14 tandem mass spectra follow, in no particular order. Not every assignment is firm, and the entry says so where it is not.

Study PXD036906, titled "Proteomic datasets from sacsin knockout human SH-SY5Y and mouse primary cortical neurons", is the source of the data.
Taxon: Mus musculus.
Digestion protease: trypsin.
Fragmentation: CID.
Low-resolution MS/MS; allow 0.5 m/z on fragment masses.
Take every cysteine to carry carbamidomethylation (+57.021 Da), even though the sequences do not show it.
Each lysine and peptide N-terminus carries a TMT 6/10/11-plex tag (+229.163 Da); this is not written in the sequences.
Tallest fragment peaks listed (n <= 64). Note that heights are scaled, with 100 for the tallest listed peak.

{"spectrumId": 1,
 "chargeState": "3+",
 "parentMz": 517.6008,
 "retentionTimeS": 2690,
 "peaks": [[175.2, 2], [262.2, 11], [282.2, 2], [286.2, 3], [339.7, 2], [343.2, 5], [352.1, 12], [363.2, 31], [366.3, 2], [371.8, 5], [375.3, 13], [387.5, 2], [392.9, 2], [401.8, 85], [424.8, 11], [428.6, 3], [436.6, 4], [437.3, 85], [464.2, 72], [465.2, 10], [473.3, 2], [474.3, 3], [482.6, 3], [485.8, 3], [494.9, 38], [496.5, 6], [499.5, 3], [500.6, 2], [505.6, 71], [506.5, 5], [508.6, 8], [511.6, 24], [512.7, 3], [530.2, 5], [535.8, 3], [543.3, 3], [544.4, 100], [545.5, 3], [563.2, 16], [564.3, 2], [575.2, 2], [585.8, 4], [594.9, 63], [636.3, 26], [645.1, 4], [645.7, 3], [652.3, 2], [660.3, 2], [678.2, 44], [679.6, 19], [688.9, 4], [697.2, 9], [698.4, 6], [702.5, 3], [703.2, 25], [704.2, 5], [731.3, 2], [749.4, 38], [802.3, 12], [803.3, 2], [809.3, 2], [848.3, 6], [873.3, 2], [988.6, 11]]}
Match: EDTQVADVTTSR - 0.99
Labelled peaks:
b(8)²⁺: 544.4
b(5)²⁺: 401.8
b(6)²⁺: 437.3
y(4): 464.2
b(9)²⁺: 594.9
y(6): 678.2
y(7): 749.4
b(7)²⁺: 494.9
y(3): 363.2
b(10)-H2O²⁺: 636.3
b(4): 703.2
prec-H2O³⁺: 511.6
y(5): 563.2
y(7)²⁺: 375.3
b(5): 802.3
b(4)²⁺: 352.1
y(2): 262.2
y(8)²⁺: 424.8
b(7): 988.6
y(4) iso1: 465.2
y(8): 848.3
b(4) iso1: 704.2
b(11)²⁺: 688.9
b(2): 474.3
b(3): 575.2
y(5)²⁺: 282.2
b(6): 873.3
y(5) iso1: 564.3
y(6)²⁺: 339.7
b(5) iso1: 803.3
y(1): 175.2

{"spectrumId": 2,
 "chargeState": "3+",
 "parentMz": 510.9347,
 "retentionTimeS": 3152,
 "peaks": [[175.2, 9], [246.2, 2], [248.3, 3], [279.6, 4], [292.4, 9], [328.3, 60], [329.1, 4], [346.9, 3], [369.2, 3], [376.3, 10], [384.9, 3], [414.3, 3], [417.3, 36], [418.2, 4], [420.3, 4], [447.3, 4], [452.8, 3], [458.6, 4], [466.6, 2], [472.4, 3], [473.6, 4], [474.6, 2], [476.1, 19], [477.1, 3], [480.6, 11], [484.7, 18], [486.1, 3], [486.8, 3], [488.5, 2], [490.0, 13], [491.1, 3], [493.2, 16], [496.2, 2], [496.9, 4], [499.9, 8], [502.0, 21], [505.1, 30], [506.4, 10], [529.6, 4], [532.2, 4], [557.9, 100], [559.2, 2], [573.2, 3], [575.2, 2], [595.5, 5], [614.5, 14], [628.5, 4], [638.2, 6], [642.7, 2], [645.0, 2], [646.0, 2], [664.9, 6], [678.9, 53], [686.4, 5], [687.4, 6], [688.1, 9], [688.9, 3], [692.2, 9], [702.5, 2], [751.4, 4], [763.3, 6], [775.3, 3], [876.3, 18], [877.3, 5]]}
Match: RPGDLACDLER - 0.99
Labelled peaks:
b(8)²⁺: 557.9
b(4)²⁺: 328.3
b(10)²⁺: 678.9
y(3): 417.3
prec-H2O³⁺: 505.1
y(7): 876.3
b(9)²⁺: 614.5
y(1): 175.2
y(5): 692.2
y(6): 763.3
y(7) iso1: 877.3
y(4): 532.2
b(6)²⁺: 420.3
y(3) iso1: 418.2
y(10)²⁺: 573.2
y(8)²⁺: 496.2

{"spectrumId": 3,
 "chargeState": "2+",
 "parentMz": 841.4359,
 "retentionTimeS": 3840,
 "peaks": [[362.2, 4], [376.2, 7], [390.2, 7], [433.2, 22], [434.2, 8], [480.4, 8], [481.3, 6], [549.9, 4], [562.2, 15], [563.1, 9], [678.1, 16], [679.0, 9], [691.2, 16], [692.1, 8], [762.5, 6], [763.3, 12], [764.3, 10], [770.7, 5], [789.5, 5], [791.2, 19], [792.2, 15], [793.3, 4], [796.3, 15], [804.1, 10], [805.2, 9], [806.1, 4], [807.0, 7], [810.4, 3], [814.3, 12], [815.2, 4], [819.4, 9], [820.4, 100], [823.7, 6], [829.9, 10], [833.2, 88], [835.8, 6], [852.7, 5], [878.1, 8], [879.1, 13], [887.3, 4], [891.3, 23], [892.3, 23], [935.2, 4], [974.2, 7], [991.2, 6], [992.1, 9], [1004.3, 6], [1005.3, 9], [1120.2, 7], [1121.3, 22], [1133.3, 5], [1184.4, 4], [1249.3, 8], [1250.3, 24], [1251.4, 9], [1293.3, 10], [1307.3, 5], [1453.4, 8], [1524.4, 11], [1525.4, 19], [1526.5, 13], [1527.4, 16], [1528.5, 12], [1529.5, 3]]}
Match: CCQISIEEGK - 0.99
Labelled peaks:
prec-NH3²⁺: 833.2
y(6): 891.3
y(2): 433.2
b(4): 791.2
y(4): 691.2
b(3): 678.1
y(3): 562.2
a(4): 763.3
y(5): 804.1
b(3) iso1: 679.0
y(4) iso1: 692.1
y(2) iso1: 434.2
b(8): 1249.3
b(6)-NH3: 974.2
y(1): 376.2
b(7): 1120.2
y(7): 1004.3
b(2): 549.9

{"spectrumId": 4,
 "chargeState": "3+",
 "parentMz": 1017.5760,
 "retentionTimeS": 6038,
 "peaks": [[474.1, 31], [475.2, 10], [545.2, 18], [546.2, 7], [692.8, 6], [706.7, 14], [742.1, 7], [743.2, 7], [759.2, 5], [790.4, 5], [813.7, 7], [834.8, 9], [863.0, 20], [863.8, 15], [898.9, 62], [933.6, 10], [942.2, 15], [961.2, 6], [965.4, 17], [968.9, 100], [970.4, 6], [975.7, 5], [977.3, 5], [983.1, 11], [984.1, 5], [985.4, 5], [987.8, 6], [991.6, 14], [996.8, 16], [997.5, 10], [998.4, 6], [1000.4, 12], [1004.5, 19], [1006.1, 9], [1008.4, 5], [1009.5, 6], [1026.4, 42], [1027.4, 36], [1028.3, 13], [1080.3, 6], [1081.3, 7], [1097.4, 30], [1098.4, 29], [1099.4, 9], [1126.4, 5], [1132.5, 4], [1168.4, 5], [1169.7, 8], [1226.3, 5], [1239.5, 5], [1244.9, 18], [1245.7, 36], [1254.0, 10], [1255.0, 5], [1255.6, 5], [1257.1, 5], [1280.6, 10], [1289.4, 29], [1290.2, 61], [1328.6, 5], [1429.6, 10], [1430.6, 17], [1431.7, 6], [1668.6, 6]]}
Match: LAQEAPGLAFTTPVVASAAPVATLAPTTR - 0.90
Labelled peaks:
b(16)²⁺: 898.9
y(10): 1026.4
y(4): 474.1
y(11): 1097.4
b(25)²⁺: 1289.4
b(15)²⁺: 863.0
y(5): 545.2
b(17)²⁺: 942.2
b(24)²⁺: 1254.0
b(12): 1429.6
y(4) iso1: 475.2
y(5) iso1: 546.2
b(11): 1328.6
y(12): 1168.4
y(10)-H2O: 1008.4
y(13): 1255.6
y(7): 759.2

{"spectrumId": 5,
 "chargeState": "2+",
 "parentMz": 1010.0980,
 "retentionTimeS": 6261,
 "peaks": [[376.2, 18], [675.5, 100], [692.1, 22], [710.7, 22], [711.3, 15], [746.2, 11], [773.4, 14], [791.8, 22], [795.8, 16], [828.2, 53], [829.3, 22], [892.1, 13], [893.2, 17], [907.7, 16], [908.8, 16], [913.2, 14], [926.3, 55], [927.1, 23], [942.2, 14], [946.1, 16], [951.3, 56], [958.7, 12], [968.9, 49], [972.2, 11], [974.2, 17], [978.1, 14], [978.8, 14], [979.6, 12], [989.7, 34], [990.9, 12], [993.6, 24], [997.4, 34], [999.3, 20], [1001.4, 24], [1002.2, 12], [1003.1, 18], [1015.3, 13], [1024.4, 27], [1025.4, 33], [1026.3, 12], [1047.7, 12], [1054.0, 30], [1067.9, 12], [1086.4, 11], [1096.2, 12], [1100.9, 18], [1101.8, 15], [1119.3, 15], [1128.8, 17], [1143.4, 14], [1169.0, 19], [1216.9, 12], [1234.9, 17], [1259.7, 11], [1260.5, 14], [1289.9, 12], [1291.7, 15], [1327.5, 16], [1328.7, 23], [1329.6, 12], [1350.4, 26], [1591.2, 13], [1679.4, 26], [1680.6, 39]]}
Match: FLSDAEIIQLVNAK - 0.55; alternatively other - 0.45
Labelled peaks:
prec-H2O²⁺: 1001.4
y(1): 376.2
y(5): 773.4

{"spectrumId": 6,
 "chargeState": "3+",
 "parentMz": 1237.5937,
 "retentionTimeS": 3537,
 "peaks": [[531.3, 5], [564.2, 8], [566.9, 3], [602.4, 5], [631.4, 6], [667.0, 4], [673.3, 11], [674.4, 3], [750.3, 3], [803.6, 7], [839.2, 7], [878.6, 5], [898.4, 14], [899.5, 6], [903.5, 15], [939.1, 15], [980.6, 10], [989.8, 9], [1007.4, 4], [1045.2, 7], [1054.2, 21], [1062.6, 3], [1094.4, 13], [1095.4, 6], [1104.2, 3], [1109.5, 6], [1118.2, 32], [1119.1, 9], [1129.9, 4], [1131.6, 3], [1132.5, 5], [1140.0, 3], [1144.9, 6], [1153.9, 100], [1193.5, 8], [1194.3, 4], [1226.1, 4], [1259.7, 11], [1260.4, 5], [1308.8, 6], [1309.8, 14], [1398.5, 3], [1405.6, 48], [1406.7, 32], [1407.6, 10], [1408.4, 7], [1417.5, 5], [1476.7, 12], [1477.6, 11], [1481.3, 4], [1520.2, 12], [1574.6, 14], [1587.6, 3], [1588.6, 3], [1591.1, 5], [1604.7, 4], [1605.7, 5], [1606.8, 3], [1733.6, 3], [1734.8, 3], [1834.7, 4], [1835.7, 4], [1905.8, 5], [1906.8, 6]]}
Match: ATEAAPQPHEASGEAEATEQAPDVSEQADTSK - 0.99
Labelled peaks:
b(21)²⁺: 1153.9
y(11): 1405.6
y(11) iso1: 1406.7
y(19)²⁺ or b(20)²⁺: 1118.2
b(19)²⁺: 1054.2
b(16)²⁺: 903.5
b(17)²⁺: 939.1
b(7): 898.4
b(29)²⁺: 1574.6
y(8): 1094.4
y(12) or b(13): 1476.7
b(5): 673.3
b(23)²⁺: 1259.7
b(18)-H2O²⁺: 980.6
b(18)²⁺: 989.8
y(9): 1193.5
y(3): 564.2
y(8) iso1: 1095.4
y(16) iso1: 1906.8
b(7) iso1: 899.5
b(10)²⁺: 631.4
y(29)²⁺: 1591.1
y(16): 1905.8
b(3): 531.3
b(9): 1132.5
b(14): 1605.7
b(27)²⁺: 1481.3
y(15): 1834.7
y(13): 1604.7
y(9) iso1: 1194.3
y(15) iso1: 1835.7
b(11)²⁺: 667.0
y(7): 1007.4
b(14)-NH3: 1588.6
y(5): 750.3
b(9)²⁺: 566.9
b(14) iso1: 1606.8
b(5) iso1: 674.4

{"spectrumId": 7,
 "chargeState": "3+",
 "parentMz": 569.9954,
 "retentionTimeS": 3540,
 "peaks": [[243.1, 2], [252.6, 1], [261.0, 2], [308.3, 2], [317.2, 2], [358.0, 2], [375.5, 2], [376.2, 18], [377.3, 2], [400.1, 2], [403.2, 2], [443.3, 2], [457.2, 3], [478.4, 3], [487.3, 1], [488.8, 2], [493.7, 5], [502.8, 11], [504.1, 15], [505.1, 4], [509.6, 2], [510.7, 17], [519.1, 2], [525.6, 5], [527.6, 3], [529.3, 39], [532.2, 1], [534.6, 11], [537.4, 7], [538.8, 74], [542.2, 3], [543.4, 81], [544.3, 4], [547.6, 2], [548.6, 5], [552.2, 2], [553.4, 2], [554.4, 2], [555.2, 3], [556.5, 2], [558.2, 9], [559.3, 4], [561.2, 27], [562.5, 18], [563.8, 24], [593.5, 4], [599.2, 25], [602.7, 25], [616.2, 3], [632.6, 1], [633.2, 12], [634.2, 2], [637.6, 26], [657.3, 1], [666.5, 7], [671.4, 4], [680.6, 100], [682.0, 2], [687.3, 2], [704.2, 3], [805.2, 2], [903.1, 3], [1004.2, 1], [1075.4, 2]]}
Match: LQSLTMTAEQK - 0.90
Labelled peaks:
b(8)²⁺: 538.8
b(8)-H2O²⁺: 529.3
b(9)²⁺: 602.7
prec-H2O³⁺: 563.8
y(1): 376.2
y(7)-NH3²⁺ or y(7)-H2O²⁺: 510.7
y(2): 504.1
y(3): 633.2
b(7)²⁺: 502.8
b(3): 558.2
b(7)-H2O²⁺: 493.7
b(4): 671.4
y(2) iso1: 505.1
b(3) iso1: 559.3
y(3)-NH3: 616.2
y(4): 704.2
y(3) iso1: 634.2
b(8): 1075.4
y(1) iso1: 377.3
y(3)²⁺: 317.2

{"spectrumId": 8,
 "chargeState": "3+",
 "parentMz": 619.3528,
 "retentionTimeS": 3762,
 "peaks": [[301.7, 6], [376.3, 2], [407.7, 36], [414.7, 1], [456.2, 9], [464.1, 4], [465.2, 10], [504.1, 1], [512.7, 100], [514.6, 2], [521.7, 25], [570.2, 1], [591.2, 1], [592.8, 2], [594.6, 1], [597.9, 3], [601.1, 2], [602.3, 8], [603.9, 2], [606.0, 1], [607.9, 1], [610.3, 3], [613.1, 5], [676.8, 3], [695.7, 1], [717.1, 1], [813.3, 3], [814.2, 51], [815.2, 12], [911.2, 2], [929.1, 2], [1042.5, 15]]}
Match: SAPETLTLPDPEK - 0.99
Labelled peaks:
b(8)-H2O²⁺: 512.7
y(5): 814.2
y(5)²⁺: 407.7
b(8)²⁺: 521.7
b(8): 1042.5
y(5) iso1: 815.2
b(7)²⁺: 465.2
b(7)-H2O²⁺: 456.2
y(3): 602.3
y(3)²⁺: 301.7
y(6)²⁺: 464.1
b(7)-H2O: 911.2
b(7): 929.1

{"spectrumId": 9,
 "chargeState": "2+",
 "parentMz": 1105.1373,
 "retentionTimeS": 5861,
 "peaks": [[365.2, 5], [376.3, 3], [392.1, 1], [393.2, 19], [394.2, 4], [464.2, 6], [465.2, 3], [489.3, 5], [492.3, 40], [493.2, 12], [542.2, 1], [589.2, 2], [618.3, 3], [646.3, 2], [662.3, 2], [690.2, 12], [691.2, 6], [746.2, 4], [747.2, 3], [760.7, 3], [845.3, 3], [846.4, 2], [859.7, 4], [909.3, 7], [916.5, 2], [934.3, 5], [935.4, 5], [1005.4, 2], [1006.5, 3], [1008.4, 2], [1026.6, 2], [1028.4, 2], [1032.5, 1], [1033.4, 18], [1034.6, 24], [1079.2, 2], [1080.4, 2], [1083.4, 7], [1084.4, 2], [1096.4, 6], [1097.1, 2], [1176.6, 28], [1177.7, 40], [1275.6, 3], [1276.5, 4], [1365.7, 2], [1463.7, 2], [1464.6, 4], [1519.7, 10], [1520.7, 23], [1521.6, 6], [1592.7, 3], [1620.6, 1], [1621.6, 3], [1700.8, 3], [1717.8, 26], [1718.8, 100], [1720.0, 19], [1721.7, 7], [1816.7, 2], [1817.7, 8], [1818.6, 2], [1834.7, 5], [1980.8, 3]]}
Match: YVPTPFVPYAVQELK - 0.99
Labelled peaks:
b(2): 492.3
y(8): 1176.6
y(13): 1717.8
b(1): 393.2
b(7): 1033.4
b(4): 690.2
b(2) iso1: 493.2
y(11): 1519.7
a(2): 464.2
b(4) iso1: 691.2
b(6): 934.3
y(2): 489.3
a(1): 365.2
y(4): 746.2
b(9)-NH3: 1276.5
b(1) iso1: 394.2
y(5): 845.3
y(1): 376.3
y(3): 618.3
y(13)-NH3: 1700.8
y(4) iso1: 747.2
b(3): 589.2
b(11): 1463.7
a(4): 662.3

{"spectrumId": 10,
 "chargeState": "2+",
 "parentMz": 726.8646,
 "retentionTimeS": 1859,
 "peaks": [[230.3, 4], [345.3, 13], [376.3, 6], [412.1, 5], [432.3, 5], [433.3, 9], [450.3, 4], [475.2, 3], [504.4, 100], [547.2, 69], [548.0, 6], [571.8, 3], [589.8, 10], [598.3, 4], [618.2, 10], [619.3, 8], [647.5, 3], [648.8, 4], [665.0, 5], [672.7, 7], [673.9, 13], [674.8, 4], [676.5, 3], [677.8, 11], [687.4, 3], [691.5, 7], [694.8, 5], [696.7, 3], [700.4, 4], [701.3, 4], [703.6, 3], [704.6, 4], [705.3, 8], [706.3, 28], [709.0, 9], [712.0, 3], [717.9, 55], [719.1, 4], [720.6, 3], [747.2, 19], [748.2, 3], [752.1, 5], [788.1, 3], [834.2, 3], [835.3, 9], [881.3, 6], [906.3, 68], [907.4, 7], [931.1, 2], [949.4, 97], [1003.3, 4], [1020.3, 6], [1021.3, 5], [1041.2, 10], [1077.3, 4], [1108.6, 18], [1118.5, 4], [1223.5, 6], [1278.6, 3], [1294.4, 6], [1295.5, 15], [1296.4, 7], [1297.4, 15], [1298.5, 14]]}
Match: DSDAESDAGK - 0.99
Labelled peaks:
y(3): 504.4
b(7): 949.4
b(3): 547.2
y(7): 906.3
prec-H2O²⁺: 717.9
y(5): 706.3
b(5): 747.2
y(9): 1108.6
b(1): 345.3
b(4): 618.2
y(2): 433.3
y(6): 835.3
y(4): 619.3
y(7) iso1: 907.4
y(1): 376.3
b(8): 1020.3
b(3) iso1: 548.0
b(2): 432.3
b(8) iso1: 1021.3
b(9): 1077.3
b(6): 834.2
b(5) iso1: 748.2

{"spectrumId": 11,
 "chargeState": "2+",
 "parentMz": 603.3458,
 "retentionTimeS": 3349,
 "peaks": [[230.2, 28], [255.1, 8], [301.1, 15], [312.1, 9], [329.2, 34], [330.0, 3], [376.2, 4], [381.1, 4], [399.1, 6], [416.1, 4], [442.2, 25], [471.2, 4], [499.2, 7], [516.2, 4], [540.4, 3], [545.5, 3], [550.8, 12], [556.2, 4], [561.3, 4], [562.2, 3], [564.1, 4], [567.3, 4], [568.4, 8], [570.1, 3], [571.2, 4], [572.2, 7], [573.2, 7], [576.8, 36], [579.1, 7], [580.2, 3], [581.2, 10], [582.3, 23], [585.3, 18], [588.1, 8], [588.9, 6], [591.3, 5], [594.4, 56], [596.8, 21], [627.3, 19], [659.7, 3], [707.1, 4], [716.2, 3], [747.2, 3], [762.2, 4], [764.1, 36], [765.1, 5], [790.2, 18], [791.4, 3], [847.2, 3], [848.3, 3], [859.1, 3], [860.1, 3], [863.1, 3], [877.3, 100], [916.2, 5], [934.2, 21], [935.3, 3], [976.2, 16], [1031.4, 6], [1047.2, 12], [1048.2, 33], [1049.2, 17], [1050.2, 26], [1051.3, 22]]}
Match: VLGQYSGPR - 0.99
Labelled peaks:
y(8): 877.3
prec-H2O²⁺: 594.4
y(7): 764.1
b(1) or y(3): 329.2
b(2): 442.2
b(4): 627.3
b(5): 790.2
a(1): 301.1
y(3)-NH3: 312.1
y(2)-NH3: 255.1
y(5): 579.1
b(3): 499.2
b(8): 1031.4
y(4)-NH3: 399.1
y(7) iso1: 765.1
y(4): 416.1
a(3): 471.2
y(5) iso1: 580.2
y(7)-NH3: 747.2
b(5) iso1: 791.4

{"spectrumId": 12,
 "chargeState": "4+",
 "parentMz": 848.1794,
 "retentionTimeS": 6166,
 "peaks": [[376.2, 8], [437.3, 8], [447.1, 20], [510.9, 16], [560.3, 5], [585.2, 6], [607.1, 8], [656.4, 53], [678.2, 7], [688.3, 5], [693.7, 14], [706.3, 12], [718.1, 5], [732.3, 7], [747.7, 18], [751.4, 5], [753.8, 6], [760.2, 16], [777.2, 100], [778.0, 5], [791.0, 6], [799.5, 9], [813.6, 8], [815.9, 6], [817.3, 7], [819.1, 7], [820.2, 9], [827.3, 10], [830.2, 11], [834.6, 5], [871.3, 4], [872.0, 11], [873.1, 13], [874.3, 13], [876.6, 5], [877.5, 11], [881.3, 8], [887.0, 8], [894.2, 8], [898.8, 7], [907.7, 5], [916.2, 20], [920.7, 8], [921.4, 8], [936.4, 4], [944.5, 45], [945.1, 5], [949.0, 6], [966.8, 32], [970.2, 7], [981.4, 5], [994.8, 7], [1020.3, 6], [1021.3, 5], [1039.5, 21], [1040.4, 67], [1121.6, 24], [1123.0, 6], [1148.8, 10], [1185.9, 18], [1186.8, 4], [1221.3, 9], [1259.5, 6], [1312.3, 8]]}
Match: DVCGVLFQYPDTEGKVEDFTELVDR - 0.90
Labelled peaks:
y(16)²⁺: 1040.4
b(9)²⁺: 656.4
y(17)²⁺: 1121.6
y(18)²⁺: 1185.9
b(5): 760.2
b(7)²⁺: 510.9
y(16)³⁺: 693.7
b(6): 873.1
b(13)²⁺ or y(20)³⁺: 877.5
b(6)²⁺: 437.3
y(6): 732.3
b(7): 1020.3

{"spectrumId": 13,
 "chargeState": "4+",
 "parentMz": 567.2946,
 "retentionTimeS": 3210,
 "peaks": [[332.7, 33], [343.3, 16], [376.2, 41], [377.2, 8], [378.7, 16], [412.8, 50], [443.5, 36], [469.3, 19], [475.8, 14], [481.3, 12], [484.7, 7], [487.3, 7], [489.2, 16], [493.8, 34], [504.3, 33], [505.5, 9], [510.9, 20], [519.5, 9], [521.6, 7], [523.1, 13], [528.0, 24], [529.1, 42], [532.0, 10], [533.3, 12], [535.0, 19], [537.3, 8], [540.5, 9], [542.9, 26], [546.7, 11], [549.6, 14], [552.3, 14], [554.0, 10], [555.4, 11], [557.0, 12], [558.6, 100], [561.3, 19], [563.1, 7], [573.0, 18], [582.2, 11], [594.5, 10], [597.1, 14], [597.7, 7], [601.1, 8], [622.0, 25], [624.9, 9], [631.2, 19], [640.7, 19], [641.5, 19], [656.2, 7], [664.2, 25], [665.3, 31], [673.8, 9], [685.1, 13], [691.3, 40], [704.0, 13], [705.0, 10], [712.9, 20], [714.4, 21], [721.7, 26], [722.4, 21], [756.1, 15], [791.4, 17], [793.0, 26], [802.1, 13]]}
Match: DVLQAETSQQLCCQK - 0.99
Labelled peaks:
y(4)²⁺: 412.8
a(3): 529.1
y(1): 376.2
y(9)²⁺: 691.3
b(7)²⁺: 493.8
y(2): 504.3
y(3)²⁺: 332.7
b(10)²⁺: 665.3
y(3): 664.2
y(8)²⁺: 640.7
y(11)²⁺: 791.4
b(12)²⁺: 802.1
y(1) iso1: 377.2
b(8)²⁺: 537.3
y(7)²⁺: 597.7
b(7)-H2O²⁺: 484.7
y(2)-NH3: 487.3
b(10)-H2O²⁺: 656.2

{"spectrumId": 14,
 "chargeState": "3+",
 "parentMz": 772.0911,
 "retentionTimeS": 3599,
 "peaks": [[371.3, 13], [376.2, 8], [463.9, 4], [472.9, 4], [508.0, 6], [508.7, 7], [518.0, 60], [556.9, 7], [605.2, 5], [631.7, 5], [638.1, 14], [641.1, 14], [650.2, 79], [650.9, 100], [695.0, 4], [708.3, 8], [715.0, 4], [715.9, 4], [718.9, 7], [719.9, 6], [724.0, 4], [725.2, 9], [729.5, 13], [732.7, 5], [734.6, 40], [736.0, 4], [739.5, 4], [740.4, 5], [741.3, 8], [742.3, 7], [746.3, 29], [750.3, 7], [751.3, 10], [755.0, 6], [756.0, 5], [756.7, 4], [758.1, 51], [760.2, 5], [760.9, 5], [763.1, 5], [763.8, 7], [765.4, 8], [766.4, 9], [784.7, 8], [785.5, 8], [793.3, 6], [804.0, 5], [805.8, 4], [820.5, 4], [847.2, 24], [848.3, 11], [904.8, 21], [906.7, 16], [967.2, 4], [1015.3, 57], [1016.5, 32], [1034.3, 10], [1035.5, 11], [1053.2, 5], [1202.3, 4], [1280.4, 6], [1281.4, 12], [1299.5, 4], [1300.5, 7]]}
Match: DATASATPAPPAPPVPPVSSVR - 0.90
Labelled peaks:
y(13)²⁺: 650.9
y(10)²⁺: 518.0
b(9): 1015.3
y(15)²⁺: 734.6
b(9) iso1: 1016.5
b(6): 746.3
b(7): 847.2
b(12)²⁺ or y(13)-H2O²⁺: 641.1
y(7)²⁺: 371.3
b(7) iso1: 848.3
y(10): 1034.3
y(7): 741.3
y(16)²⁺: 784.7
b(12): 1280.4
b(11)²⁺: 605.2
y(13): 1299.5
y(17)²⁺: 820.5